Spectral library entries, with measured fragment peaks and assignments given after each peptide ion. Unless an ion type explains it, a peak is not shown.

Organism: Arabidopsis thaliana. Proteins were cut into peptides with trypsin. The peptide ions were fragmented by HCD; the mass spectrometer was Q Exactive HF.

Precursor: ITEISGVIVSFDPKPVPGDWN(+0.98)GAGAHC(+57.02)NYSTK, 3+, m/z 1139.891
187.144 ... 9 a2 | 197.129 ... 25 b2-H2O | 215.139 ... 16 b2 | 226.120 ... 11 int SGV-H2O | 226.155 ... 18 int PK | 231.097 ... 7 int TE | 235.108 ... 6 int SF | 244.130 ... 5 int SGV
326.172 ... 36 b3-H2O | 344.182 ... 25 b3 | 357.214 ... 10 int ISGV | 422.278 ... 9 int PKPV | 429.272 ... 6 a4 | 457.267 ... 6 b4 | 601.321 ... 6 b6 | 672.395 ... 6 a7
682.381 ... 9 b7-H2O | 700.390 ... 19 b7 | 813.476 ... 6 b8 | 868.360 ... 26 y16^2 | 909.385 ... 7 y7 | 966.421 ... 17 y18^2 | 1069.993 ... 10 y20-H2O^2 | 1078.998 ... 100 y20^2
1165.506 ... 39 y11 | 1253.572 ... 11 y23^2 | 1280.532 ... 11 y12 | 1303.102 ... 10 y24^2 | 1359.637 ... 15 y25^2 | 1437.689 ... 7 y27^2 | 1466.613 ... 15 y13 | 1481.203 ... 13 y28^2
1735.714 ... 23 y16 | 1931.842 ... 11 y18 | 2156.998 ... 10 y20
Posterior probability: 0.99